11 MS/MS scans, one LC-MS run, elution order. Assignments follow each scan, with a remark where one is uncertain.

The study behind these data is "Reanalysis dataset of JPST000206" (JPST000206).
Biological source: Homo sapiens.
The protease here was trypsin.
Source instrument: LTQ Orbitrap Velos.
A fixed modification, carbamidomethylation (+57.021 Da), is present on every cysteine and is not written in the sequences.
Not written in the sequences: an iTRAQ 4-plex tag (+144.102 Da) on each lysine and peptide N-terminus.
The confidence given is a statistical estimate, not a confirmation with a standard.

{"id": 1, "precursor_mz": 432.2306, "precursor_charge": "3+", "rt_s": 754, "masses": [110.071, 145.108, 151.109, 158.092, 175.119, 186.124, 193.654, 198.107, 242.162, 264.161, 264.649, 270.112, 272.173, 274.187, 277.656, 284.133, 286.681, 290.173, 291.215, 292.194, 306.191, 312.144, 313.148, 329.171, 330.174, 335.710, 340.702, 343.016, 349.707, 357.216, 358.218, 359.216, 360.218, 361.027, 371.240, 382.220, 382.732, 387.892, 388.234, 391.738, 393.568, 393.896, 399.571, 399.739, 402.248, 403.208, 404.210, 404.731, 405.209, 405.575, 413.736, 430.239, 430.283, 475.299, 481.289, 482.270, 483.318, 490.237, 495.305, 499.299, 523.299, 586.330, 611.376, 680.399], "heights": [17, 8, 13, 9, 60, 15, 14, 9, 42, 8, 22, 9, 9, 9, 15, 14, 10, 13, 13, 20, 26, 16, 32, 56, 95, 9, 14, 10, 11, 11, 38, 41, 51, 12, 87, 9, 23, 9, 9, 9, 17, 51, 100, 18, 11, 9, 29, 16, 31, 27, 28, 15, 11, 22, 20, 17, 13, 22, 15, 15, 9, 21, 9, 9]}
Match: RIS[Phospho]QSQPVR, probability 99%
Formula: C48[13C]3H92N18[15N]O18P; Precursor error: +1.8 ppm; Cleavages seen: 6 of 8; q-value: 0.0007
Assigned peaks: intact tag 145.108, b1 2+ 151.109, y1-NH3 158.092, y1 175.119, y3 2+ 186.124, b3-H3PO4 2+ 242.162, y2 274.187, b4-H3PO4 2+ 306.191, b5-H3PO4 2+ 349.707, y3 371.240, prec-H3PO4 3+ 399.571, b6-H3PO4 2+ 413.736, y4-H2O 481.289, y4-NH3 482.270, b3-H3PO4 483.318, y4 499.299, y5 586.330, b4-H3PO4 611.376

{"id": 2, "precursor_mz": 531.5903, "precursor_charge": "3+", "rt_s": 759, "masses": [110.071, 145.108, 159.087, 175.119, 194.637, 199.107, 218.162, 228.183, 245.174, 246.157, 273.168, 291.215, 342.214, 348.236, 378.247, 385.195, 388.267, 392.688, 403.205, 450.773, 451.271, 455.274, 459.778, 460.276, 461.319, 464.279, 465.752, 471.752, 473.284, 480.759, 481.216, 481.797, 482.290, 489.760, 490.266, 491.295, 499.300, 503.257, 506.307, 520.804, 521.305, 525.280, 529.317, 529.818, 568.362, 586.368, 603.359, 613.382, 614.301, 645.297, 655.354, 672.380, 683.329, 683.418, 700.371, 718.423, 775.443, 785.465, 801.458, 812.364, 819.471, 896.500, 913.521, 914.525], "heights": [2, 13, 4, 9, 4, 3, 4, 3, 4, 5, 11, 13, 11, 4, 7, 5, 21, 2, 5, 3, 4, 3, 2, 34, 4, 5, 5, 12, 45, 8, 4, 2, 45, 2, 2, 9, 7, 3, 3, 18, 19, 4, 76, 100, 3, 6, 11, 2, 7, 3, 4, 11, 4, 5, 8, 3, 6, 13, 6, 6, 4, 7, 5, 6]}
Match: GNSPNS[Phospho]EPPTPK, probability 90%
Formula: C59[13C]6H106N17[15N]2O25P; Precursor error: +0.2 ppm; Cleavages seen: 6 of 11; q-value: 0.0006
Assigned peaks: intact tag 145.108, y2 2+ 194.637, y1 291.215, y5 2+ 342.214, b3-H2O 385.195, y2 388.267, b3 403.205, y4-H2O 568.362, y4 586.368, b5 614.301, b6-H3PO4 683.329, y5 683.418, b7-H3PO4 812.364

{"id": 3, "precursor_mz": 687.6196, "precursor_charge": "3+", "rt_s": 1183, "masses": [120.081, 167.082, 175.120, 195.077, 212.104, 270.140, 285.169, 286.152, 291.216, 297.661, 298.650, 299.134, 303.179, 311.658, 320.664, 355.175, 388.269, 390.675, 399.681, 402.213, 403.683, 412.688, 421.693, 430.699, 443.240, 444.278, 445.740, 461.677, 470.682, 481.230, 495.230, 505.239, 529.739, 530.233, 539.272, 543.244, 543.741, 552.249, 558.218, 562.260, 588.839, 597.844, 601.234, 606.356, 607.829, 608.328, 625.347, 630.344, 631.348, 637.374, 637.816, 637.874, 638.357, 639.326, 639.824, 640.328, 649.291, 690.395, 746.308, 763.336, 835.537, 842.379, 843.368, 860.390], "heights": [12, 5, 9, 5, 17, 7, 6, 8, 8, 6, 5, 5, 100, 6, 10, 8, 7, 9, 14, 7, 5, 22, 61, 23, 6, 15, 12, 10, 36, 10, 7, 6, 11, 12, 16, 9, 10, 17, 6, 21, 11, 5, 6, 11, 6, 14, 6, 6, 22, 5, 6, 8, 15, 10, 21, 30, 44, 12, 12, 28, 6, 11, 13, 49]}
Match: S[Phospho]TSHTSDFNPNSGSDQR, probability 45% / STS[Phospho]HTSDFNPNSGSDQR, probability 25% / ST[Phospho]SHTSDFNPNSGSDQR, probability 25%
Localization is not certain.
Assigned peaks under the best match: imm. F 120.081, y1 175.120, int(NP) 212.104, b4-H3PO4 2+ 270.140, y2-H2O 285.169, y2-NH3 286.152, int(PNS) 299.134, y2 303.179, b5-H3PO4 2+ 320.664, b3-H3PO4 402.213, b7-H3PO4 2+ 421.693, y8 2+ 430.699, b7-H2O 2+ 461.677, b7 2+ 470.682, b8-H3PO4 2+ 495.230, y4 505.239, b4-H3PO4 539.272, b9-H3PO4 2+ 552.249, int(PNSGSD) 558.218, y5 562.260, b9 2+ 601.234, y6 649.291, y7-NH3 746.308, y7 763.336, b7-H3PO4 842.379, y8-NH3 843.368, y8 860.390

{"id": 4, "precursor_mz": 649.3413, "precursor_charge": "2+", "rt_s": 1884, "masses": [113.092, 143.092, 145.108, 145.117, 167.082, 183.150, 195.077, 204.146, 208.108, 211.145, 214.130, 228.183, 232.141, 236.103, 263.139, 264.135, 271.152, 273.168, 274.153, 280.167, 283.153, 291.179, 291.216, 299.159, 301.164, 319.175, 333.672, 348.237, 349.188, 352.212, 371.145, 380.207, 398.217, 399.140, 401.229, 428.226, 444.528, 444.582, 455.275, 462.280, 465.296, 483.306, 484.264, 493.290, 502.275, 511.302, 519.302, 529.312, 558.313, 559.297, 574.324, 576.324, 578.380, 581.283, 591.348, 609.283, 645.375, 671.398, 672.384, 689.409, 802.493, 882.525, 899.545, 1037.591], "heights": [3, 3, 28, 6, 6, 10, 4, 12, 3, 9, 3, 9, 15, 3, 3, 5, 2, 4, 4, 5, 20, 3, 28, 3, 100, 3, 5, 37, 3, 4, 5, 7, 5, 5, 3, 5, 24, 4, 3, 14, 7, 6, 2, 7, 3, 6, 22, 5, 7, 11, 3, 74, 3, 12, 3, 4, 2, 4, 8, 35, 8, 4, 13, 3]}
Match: SS[Phospho]PLLGGNGK, probability 99%
Formula: C47[13C]6H93N14[15N]2O19P; Precursor error: -0.2 ppm; Cleavages seen: 9 of 9; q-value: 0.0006
Assigned peaks: int(PL-CO) 183.150, a1 204.146, int(PL) 211.145, b1 232.141, y1 291.216, b2-H3PO4 301.164, y2 348.237, a2 371.145, b3-H3PO4 398.217, b2 399.140, y3 462.280, y4-NH3 502.275, b4-H3PO4 511.302, y4 519.302, y5-NH3 559.297, y5 576.324, a4 581.283, b4 609.283, y6-NH3 672.384, y6 689.409, y7 802.493, y8-NH3 882.525, y8 899.545

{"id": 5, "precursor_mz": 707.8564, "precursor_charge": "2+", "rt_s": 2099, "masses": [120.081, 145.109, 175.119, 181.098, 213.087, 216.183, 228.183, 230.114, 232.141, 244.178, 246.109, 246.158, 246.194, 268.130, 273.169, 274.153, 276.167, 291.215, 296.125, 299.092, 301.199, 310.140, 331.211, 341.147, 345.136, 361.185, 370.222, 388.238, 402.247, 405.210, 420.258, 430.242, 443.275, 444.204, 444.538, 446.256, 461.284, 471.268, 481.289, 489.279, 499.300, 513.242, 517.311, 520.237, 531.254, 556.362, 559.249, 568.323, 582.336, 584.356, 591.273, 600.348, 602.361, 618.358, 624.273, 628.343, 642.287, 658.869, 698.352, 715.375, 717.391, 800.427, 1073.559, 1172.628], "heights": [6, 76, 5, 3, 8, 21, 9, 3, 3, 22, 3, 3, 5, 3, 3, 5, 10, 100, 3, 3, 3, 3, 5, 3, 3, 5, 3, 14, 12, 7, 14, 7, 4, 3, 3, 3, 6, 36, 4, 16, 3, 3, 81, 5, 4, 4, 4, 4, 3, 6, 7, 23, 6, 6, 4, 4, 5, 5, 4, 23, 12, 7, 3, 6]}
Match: VSGTLDT[Phospho]PEK, probability 99%
Formula: C52[13C]6H100N13[15N]2O23P; Precursor error: -1.0 ppm; Cleavages seen: 8 of 9; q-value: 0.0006
Assigned peaks: intact tag 145.109, a1 216.183, b1 244.178, int(SGT) 246.109, y1 291.215, b2 331.211, b3-H2O 370.222, y2-H2O 402.247, y2 420.258, a4 461.284, b4-H2O 471.268, b4 489.279, y3-H2O 499.300, y3 517.311, b5-H2O 584.356, y4-H3PO4 600.348, b5 602.361, prec-H3PO4 2+ 658.869, y5-H3PO4 715.375, b6 717.391, b7-H3PO4 800.427, y9-H3PO4 1073.559

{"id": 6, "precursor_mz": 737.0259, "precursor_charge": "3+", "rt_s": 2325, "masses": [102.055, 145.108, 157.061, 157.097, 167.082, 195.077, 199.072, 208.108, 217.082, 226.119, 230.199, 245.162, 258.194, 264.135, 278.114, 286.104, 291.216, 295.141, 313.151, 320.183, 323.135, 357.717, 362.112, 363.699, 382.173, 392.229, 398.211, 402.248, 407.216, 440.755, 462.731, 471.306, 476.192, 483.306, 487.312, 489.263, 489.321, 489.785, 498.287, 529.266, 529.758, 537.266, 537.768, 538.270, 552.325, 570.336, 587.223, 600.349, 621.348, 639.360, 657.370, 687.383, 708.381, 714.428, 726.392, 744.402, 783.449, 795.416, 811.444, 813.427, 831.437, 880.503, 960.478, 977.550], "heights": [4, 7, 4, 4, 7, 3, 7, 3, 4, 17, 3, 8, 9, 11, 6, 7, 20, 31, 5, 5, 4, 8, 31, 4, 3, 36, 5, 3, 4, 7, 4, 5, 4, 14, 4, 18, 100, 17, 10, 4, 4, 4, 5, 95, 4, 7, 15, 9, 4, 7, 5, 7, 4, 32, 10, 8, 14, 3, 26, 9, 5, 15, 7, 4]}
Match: LPQSSSSESSPPS[Phospho]PQPTK, probability 98%
Formula: C85[13C]6H150N23[15N]2O36P; Precursor error: +0.2 ppm; Cleavages seen: 11 of 17; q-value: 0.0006
Assigned peaks: imm. E 102.055, intact tag 145.108, int(SE-H2O) 199.072, int(SE) 217.082, int(PQ) 226.119, a1 230.199, y3 2+ 245.162, b1 258.194, y1 291.216, int(PQS-H2O) 295.141, int(PQS) 313.151, y5 2+ 357.717, int(PPS[Phospho]) 362.112, y6-H3PO4 2+ 392.229, y7-H3PO4 2+ 440.755, y3-H2O 471.306, b3 483.306, y3 489.321, y8-H2O 2+ 529.266, y8-NH3 2+ 529.758, y8 2+ 538.270, b4-H2O 552.325, b4 570.336, int(PPS[Phospho]PQ) 587.223, y4-NH3 600.349, b5-H2O 639.360, b5 657.370, y5 714.428, b6-H2O 726.392, b6 744.402, y6-H3PO4 783.449, b7-H2O 813.427, b7 831.437, y7-H3PO4 880.503, b8 960.478, y8-H3PO4 977.550

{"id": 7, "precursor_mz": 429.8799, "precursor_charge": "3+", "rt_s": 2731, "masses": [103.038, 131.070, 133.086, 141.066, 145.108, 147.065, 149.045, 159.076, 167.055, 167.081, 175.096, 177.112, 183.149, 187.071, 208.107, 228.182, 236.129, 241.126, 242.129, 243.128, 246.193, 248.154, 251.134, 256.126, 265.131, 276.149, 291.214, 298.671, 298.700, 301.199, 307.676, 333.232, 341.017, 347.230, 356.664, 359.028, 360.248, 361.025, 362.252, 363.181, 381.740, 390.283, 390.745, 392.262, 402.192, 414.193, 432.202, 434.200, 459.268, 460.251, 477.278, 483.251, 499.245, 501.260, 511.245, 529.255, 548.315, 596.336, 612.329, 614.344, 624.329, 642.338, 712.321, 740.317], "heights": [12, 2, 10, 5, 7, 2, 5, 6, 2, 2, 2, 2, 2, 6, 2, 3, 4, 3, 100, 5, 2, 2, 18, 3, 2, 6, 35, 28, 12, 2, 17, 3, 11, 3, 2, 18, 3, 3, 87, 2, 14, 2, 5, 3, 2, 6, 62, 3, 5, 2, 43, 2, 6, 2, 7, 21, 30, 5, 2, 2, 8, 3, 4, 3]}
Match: MSS[Phospho]PLADAK, probability 98%
Formula: C46[13C]6H91N12[15N]2O19PS; Precursor error: -0.5 ppm; Cleavages seen: 6 of 8; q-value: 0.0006
Assigned peaks: intact tag 145.108, int(AD-CO) 159.076, int(AD) 187.071, a1 248.154, b1 276.149, y1 291.214, y2 362.252, b2 363.181, b3-H3PO4 432.202, y3-H2O 459.268, y3-NH3 460.251, y3 477.278, b4-H3PO4 529.255, y4 548.315, b5-H3PO4 642.338, a5 712.321, b5 740.317

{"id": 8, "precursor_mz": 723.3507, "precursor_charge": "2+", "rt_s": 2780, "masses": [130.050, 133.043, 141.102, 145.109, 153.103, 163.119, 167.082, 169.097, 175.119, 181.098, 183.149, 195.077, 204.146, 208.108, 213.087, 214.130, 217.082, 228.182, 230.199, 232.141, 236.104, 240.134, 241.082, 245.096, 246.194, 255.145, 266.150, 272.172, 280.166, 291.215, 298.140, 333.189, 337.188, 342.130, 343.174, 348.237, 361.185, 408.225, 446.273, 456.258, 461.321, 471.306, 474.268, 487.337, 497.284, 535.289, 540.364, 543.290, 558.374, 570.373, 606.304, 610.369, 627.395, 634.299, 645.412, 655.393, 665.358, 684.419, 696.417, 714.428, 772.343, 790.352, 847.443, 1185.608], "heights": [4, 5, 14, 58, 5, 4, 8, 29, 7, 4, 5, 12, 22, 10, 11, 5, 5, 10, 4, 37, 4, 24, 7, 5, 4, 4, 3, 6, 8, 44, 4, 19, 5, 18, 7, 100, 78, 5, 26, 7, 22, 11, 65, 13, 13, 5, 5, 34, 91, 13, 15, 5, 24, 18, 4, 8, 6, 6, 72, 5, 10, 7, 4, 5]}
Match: SELCSS[Phospho]PLGK, probability 80% / SELCS[Phospho]SPLGK, probability 20%
Localization is not certain.
Assigned peaks under the best match: imm. C(cam) 133.043, intact tag 145.109, a1 204.146, b1 232.141, y1 291.215, a2 333.189, b2-H2O 343.174, y2 348.237, b2 361.185, a3 446.273, b3-H2O 456.258, y3 461.321, b3 474.268, y4-H2O 540.364, y4 558.374, a4 606.304, y5-H3PO4 627.395, b4 634.299, y6-H3PO4 714.428, b6-H3PO4 790.352

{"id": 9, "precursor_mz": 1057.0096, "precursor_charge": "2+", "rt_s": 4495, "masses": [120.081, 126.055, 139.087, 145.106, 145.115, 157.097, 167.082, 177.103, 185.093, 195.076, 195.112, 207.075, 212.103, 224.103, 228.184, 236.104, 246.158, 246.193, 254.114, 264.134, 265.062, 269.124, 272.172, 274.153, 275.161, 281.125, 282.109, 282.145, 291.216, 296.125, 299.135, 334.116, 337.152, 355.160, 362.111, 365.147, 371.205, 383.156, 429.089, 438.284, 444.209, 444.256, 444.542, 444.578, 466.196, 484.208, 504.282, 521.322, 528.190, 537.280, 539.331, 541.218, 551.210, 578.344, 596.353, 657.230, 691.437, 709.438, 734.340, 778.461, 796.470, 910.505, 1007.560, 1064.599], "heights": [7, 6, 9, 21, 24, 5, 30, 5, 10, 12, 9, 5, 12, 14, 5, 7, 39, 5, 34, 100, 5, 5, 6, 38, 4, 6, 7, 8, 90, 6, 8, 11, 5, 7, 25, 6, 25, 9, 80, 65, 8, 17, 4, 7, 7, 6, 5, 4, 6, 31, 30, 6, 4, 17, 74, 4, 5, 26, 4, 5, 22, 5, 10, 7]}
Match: EPPS[Phospho]PSETGPNSLGTFK, probability 90%
Formula: C84[13C]6H142N21[15N]2O33P; Precursor error: +1.3 ppm; Cleavages seen: 11 of 16; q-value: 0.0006
Assigned peaks: imm. F 120.081, int(PS-CO) 157.097, int(PS-H2O) 167.082, int(PS) 185.093, int(PP) 195.112, int(PN) 212.103, a1 246.158, int(GPN) 269.124, b1 274.153, int(PNS-H2O) 281.125, y1 291.216, int(PNS) 299.135, int(PPS[Phospho]) 362.111, b2 371.205, y2 438.284, y8 2+ 504.282, y3-H2O 521.322, b4-H3PO4 537.280, y3 539.331, y4-H2O 578.344, y4 596.353, y5 709.438, y6-H2O 778.461, y6 796.470, y7 910.505, y8 1007.560, y9 1064.599

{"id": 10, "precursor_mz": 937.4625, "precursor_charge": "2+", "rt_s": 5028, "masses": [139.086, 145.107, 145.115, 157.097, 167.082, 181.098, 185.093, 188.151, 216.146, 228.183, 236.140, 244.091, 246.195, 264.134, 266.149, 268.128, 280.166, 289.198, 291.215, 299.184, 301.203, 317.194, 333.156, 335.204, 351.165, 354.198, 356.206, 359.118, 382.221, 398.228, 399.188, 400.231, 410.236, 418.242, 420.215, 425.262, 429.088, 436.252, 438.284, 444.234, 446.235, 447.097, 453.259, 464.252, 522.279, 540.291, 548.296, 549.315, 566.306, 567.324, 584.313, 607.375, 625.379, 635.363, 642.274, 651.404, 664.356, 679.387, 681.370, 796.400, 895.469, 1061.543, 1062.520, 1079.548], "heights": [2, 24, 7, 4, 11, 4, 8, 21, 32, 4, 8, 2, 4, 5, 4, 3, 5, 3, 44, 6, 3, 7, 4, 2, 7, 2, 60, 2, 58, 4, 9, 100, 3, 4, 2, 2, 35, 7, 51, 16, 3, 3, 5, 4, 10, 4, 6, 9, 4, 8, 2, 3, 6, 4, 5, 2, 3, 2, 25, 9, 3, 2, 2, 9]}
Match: ATTPS[Phospho]LPSVDNEFK, probability 75% / ATT[Phospho]PSLPSVDNEFK, probability 25%
Localization is not certain.
Assigned peaks under the best match: int(PS-CO) 157.097, int(PS-H2O) 167.082, int(PS) 185.093, a1 188.151, b1 216.146, a2 289.198, y1 291.215, b2-H2O 299.184, b2 317.194, int(DNE) 359.118, int(PSVD) 399.188, b3-H2O 400.231, b3 418.242, y2 438.284, y3-H2O 549.315, y3 567.324, b5-H3PO4 584.313, int(PSVDNE) 642.274, y4 681.370, y5 796.400, y6 895.469, y8-H2O 1061.543, y8-NH3 1062.520, y8 1079.548

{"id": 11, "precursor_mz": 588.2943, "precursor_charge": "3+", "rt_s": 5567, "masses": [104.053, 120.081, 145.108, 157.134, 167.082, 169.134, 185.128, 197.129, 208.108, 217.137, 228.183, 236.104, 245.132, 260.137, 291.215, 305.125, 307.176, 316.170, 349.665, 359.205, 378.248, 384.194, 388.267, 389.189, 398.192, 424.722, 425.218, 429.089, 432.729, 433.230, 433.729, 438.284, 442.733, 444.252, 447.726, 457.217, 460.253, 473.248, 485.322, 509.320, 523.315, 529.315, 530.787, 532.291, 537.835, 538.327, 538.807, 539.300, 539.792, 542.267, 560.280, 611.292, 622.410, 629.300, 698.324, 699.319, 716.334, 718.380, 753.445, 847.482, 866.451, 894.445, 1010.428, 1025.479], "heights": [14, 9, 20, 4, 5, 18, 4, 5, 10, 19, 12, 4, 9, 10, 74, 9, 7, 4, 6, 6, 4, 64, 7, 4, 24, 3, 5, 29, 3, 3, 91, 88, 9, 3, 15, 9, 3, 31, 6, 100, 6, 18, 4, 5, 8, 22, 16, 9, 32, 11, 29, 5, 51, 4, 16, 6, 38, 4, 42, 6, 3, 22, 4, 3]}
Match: DVNSSS[Phospho]PVMLAFK, probability 75% / DVNSS[Phospho]SPVMLAFK, probability 20%
Localization is not certain.
Assigned peaks under the best match: imm. M 104.053, imm. F 120.081, intact tag 145.108, int(LA-CO) 157.134, int(PV-CO) 169.134, int(LA) 185.128, int(PV) 197.129, int(ML-CO) 217.137, int(ML) 245.132, b1 260.137, y1 291.215, int(MLA) 316.170, b2 359.205, y2 438.284, b3 473.248, y3 509.320, b4-H2O 542.267, b4 560.280, y4 622.410, b5-H2O 629.300, b6-H3PO4 716.334, y5 753.445, b8 1010.428